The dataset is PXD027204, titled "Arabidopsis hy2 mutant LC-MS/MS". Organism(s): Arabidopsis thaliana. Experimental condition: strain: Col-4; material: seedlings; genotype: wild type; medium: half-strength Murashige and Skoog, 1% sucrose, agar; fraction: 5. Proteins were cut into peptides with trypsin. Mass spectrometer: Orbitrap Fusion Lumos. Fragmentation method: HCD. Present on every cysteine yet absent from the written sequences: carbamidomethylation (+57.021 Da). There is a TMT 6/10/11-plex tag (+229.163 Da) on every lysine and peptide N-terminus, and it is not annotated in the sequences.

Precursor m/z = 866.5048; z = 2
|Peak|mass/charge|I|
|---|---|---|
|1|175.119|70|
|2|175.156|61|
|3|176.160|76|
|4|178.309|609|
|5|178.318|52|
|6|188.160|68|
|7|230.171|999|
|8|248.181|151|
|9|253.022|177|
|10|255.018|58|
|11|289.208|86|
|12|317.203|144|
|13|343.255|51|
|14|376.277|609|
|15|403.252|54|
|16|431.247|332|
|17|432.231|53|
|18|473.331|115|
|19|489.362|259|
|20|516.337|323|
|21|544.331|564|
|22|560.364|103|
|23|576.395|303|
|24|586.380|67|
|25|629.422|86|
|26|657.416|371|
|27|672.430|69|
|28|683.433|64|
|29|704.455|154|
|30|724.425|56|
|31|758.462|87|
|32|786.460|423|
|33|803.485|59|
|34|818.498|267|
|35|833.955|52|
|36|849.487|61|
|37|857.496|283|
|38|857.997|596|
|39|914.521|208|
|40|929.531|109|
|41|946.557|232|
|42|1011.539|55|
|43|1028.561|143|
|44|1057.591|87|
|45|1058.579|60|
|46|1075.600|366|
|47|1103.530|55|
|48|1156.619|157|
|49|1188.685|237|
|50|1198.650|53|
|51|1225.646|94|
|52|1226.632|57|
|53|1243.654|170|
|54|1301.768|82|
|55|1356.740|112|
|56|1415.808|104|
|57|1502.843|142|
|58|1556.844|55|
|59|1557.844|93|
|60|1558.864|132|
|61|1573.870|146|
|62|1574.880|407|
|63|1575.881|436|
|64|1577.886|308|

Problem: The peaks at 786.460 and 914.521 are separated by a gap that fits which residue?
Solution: With a residue mass of 128.059, glutamine (Q) matches the gap of 128.061.

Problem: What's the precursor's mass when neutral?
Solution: Subtract 1.00728 from the m/z and multiply the result by 2: 1730.995 Da.

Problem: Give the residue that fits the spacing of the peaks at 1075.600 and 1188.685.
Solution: Taking the difference yields 113.085, in agreement with leucine or isoleucine (L/I), residue mass 113.084.

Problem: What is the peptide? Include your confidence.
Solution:
1. SNLLEQNQSLK 0.99

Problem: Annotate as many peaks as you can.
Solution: y1 = 376.277, y2 = 489.362, y3 = 576.395, y4 = 704.455, y5 = 818.498, y6 = 946.557, y7 = 1075.600, y8 = 1188.685, y9 = 1301.768, y10 = 1415.808, b1 = 317.203, b2 = 431.247, b3 = 544.331, b4 = 657.416, b5 = 786.460, b6 = 914.521, b7 = 1028.561, b8 = 1156.619, b9 = 1243.654, b10 = 1356.740, y6-NH3 = 929.531, y7-H2O = 1057.591, y7-NH3 = 1058.579, b7-NH3 = 1011.539, b9-H2O = 1225.646, b9-NH3 = 1226.632, a1 = 289.208, a2 = 403.252, a3 = 516.337, a4 = 629.422, a5 = 758.462, prec-H2O^2+ = 857.496, prec-NH3^2+ = 857.997, cleaved tag = 230.171

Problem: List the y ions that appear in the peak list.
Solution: y1, y2, y3, y4, y5, y6, y7, y8, y9 and y10.